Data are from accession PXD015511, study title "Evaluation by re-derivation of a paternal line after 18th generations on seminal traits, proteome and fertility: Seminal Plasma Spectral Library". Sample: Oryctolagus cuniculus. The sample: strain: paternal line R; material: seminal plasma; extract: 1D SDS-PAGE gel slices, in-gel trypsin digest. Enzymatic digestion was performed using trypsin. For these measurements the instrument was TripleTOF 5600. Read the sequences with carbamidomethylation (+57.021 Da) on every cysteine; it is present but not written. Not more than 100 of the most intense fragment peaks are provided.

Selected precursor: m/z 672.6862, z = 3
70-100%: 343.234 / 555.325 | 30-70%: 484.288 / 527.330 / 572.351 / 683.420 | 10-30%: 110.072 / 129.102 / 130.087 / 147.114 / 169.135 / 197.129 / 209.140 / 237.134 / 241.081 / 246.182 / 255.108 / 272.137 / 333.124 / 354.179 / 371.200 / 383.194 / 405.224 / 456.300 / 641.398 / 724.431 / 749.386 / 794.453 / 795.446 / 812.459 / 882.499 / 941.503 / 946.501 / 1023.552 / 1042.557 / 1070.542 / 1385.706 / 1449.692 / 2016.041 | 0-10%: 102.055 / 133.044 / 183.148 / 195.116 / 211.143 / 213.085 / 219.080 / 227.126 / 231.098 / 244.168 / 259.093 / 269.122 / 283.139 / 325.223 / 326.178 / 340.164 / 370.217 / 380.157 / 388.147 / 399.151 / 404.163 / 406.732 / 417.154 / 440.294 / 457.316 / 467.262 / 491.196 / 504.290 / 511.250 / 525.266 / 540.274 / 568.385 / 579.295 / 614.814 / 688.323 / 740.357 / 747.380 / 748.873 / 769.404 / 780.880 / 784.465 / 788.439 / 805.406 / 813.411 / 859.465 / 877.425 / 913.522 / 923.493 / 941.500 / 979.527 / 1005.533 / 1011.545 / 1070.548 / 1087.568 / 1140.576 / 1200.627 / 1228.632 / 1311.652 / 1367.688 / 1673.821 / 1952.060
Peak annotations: 102.055 imm(E), 129.102 y1-18, 130.087 y1-17, 147.114 y1, 169.135 int. PV-28, 183.148 int. IP-28, 197.129 int. PV, 211.143 int. IP, 219.080 int. AM(ox), 231.098 int. EE-28, 241.081 int. EE-18, 246.182 y2, 255.108 b2-17, 259.093 int. EE, 272.137 b2, 325.223 y3-18, 333.124 int. M(ox)GQ, 343.234 y3, 354.179 b3-17, 371.200 b3, 404.163 int. AM(ox)GQ, 406.732 b7^2, 467.262 b4-17, 484.288 b4, 527.330 a5, 555.325 b5, 579.295 b10^2, 614.814 b11^2, 641.398 y6, 683.420 b6, 688.323 b12^2, 724.431 y7-64, 780.880 b14^2, 784.465 a7, 788.439 y7, 794.453 b7-18, 795.446 b7-17, 812.459 b7, 859.465 y8, 877.425 b16-17^2, 882.499 y9-64, 923.493 b8-18, 941.503 b8, 946.501 y9, 1011.545 y10-64, 1042.557 a9, 1070.548 b9, 1140.576 b10-17, 1200.627 a11, 1228.632 b11, 1311.652 b12-64, 1673.821 b15, 2016.041 prec
Proposed peptides: {"DRVLAKEEESAM(ox)GQIPVK": "confident, 99%"}
Modifications: oxidation on M12; Chemical formula: C85H146N24O30S; Calculated monoisotopic mass: 2015.0357 Da; Mass error: +0.5 ppm; Matched intensity: 65%; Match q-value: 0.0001; Organism: Oryctolagus cuniculus; Measured neutral mass: 2015.037 Da; Residues the ladder does not order: D1-R2, G13-Q14